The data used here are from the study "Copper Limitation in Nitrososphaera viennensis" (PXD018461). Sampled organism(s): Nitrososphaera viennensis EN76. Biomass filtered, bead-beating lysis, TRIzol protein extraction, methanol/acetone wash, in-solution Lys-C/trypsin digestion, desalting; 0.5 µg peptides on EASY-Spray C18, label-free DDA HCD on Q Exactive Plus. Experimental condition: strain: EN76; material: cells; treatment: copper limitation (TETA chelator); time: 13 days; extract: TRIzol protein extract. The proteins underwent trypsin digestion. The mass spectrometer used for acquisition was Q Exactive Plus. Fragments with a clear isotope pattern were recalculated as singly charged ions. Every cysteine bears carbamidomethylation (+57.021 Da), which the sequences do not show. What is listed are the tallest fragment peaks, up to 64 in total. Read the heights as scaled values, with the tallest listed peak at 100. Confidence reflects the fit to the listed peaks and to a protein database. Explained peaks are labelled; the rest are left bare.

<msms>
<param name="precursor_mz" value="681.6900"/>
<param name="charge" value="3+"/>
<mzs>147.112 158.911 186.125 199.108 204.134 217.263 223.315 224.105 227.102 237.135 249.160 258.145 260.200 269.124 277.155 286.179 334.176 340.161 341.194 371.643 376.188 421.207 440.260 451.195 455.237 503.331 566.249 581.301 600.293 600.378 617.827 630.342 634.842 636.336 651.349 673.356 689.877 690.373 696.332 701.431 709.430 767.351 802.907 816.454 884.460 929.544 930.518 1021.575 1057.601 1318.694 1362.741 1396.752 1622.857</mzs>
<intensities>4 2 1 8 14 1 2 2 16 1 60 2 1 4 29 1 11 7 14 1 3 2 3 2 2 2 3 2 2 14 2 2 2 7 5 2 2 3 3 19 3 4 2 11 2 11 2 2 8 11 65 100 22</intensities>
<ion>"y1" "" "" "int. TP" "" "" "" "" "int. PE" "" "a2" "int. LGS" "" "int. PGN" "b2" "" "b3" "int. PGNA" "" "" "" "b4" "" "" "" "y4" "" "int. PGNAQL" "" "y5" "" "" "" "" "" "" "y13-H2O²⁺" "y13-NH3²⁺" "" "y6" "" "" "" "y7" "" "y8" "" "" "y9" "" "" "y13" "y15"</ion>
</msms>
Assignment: YLGSPEPGNAQLDTPSLRK
Match probability: 99%
Other candidates: none
Mods: none; Explained intensity: 67%; Source protein: Oxidoreductase, aldo/keto reductase family (NVIE_028260, A0A060HPN4); Species: Nitrososphaera viennensis; Order taken from the database: Y1-L2, P5-E6, P7-A10, S16-R18